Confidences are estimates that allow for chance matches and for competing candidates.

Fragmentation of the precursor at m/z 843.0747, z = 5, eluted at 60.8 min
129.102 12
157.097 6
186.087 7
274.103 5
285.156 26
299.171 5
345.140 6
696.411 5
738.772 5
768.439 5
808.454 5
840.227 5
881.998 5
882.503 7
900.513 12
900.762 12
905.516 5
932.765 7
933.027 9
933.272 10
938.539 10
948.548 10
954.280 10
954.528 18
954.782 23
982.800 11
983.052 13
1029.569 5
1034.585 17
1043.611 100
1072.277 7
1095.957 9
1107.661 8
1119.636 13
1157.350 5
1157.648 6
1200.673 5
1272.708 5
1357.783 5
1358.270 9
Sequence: VGQLSEGAIAAIMQKGDTNIKPILQVINIRPITTGNSPPR - 90%
Chemical formula: C184H316N54O56S
Calculated monoisotopic mass: 4210.3260 Da
Precursor mass error: +2.6 ppm
Bond coverage: 13 of 39
Peak labels: 129.102 -> a2 | 157.097 -> b2 | 186.087 -> internal GQ | 274.103 -> internal SEG | 285.156 -> b3 | 299.171 -> internal GQL | 345.140 -> internal SEGA | 738.772 -> y20^3 | 768.439 -> y14^2 | 881.998 -> y16^2 | 882.503 -> y16^2 M+1 | 905.516 -> y25^3 | 938.539 -> y17^2 | 1034.585 -> y28^3 | 1043.611 -> y19^2 | 1072.277 -> y29^3 | 1095.957 -> y30^3 | 1107.661 -> y20^2 | 1119.636 -> y31^3 | 1157.350 -> y32^3 | 1357.783 -> y25^2

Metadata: Taxonomy: Homo sapiens. For digestion, trypsin was used. Fragmentation method: HCD.